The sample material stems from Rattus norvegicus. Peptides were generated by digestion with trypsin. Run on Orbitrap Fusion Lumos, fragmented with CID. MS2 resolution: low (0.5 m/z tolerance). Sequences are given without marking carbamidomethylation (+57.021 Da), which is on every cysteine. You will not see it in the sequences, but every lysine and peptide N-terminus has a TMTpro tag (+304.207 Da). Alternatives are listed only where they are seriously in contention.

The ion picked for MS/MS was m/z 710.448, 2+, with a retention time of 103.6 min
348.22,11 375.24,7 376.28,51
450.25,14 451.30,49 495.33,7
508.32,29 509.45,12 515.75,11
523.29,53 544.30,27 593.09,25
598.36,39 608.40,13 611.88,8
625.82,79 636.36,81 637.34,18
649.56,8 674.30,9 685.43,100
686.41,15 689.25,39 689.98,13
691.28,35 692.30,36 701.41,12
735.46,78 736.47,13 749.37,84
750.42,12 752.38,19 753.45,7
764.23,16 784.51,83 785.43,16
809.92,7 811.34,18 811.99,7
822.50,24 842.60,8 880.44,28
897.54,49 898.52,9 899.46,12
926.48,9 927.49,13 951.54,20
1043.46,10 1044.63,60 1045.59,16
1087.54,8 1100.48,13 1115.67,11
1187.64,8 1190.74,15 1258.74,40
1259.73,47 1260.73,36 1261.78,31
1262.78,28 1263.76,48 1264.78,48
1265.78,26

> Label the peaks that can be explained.
451.30 [y1]; 598.36 [y2]; 685.43 [y3]; 784.51 [y4]; 897.54 [y5]; 1044.63 [y6]; 376.28 [b1]; 523.29 [b2]; 636.36 [b3]; 735.46 [b4]; 822.50 [b5]; 951.54 [b6-18]; 348.22 [a1]; 495.33 [a2]; 608.40 [a3]; 701.41 [precursor-18(2+)]; 637.34 [b3 isotope]; 686.41 [y3 isotope]; 736.47 [b4 isotope]; 785.43 [y4 isotope]; 898.52 [y5 isotope]; 1045.59 [y6 isotope]

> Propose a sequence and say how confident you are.
AFIVSFK, 0.99

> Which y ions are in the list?
y1, y2, y3, y4, y5 and y6.

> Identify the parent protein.
Phosphopantothenate--cysteine ligase (Ppcs, D4A6X7), residues 225 to 231.

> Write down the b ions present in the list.
b1, b2, b3, b4 and b5.

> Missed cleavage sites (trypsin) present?
Missed sites: 0.